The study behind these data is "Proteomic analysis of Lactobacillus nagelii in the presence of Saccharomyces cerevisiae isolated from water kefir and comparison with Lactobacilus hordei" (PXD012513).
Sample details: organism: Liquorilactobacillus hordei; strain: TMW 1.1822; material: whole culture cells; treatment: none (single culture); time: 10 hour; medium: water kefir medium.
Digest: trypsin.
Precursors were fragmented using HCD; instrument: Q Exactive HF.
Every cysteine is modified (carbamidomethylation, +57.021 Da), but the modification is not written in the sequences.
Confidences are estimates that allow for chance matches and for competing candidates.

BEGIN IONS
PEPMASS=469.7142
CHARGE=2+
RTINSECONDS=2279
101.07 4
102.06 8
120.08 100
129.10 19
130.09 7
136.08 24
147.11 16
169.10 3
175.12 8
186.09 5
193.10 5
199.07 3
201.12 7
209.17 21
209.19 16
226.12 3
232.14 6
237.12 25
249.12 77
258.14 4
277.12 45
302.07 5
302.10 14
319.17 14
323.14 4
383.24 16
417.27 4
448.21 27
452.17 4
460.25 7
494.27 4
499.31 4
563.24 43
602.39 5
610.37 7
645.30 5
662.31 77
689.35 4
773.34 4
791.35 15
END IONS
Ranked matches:
1. FEVDESGR, 0.99
Modified residues: none; Calculated monoisotopic mass: 937.4141 Da; Error: -0.3 ppm; Intensity explained: 63%; Bonds covered: 7 of 7; Precursor neutral mass: 937.414 Da
Matched peaks:
  175.12 y1+
  232.14 y2+
  319.17 y3+
  448.21 y4+
  563.24 y5+
  662.31 y6+
  791.35 y7+
  277.12 b2+
  773.34 y7-H2O+
  249.12 a2+
  102.06 immonium E
  120.08 immonium F